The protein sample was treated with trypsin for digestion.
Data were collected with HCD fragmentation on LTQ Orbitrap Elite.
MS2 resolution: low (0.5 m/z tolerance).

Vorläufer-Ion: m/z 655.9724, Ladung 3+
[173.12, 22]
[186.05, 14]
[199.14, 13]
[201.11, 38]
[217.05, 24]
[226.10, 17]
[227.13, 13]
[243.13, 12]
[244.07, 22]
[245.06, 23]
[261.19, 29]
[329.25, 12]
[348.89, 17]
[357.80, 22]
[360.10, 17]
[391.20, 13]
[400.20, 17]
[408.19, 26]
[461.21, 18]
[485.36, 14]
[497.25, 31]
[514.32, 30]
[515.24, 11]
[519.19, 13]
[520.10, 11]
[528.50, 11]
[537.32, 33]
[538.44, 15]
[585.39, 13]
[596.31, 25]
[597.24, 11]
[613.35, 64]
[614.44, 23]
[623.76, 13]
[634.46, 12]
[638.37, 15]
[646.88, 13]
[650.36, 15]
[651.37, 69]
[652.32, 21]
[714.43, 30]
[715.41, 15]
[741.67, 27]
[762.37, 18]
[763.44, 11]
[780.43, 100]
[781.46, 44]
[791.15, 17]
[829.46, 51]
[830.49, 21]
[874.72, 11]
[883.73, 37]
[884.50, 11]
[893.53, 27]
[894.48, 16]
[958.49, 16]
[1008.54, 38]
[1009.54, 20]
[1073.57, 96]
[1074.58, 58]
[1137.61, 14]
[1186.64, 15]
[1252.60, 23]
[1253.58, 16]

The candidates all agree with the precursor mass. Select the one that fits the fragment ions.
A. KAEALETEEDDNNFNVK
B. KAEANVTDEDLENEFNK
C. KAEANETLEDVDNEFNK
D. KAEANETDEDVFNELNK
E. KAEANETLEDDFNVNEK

Candidate B, KAEANVTDEDLENEFNK. The b and y ions that match come to 5 for A, 21 for B, 10 for C, 6 for D and 6 for E.

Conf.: almost certain
Identified fragments: [(201.11, "b4++"), (261.19, "y2+"), (329.25, "b3+"), (357.80, "b7++"), (400.20, "b4+"), (408.19, "y3+"), (497.25, "b5-NH3+"), (514.32, "b5+"), (515.24, "b5+ isotope"), (528.50, "b10-H2O++"), (537.32, "y4+"), (538.44, "y4+ isotope"), (596.31, "b6-NH3+"), (597.24, "b6-NH3+ isotope"), (613.35, "b6+"), (614.44, "b6+ isotope"), (651.37, "y5+"), (652.32, "y5+ isotope"), (714.43, "b7+"), (762.37, "y6-H2O+"), (763.44, "y6-H2O+ isotope"), (780.43, "y6+"), (781.46, "y6+ isotope"), (829.46, "b8+"), (830.49, "b8+ isotope"), (883.73, "y15++"), (893.53, "y7+"), (894.48, "y7+ isotope"), (958.49, "b9+"), (1008.54, "y8+"), (1009.54, "y8+ isotope"), (1073.57, "b10+"), (1074.58, "b10+ isotope"), (1137.61, "y9+"), (1186.64, "b11+"), (1252.60, "y10+"), (1253.58, "y10+ isotope")]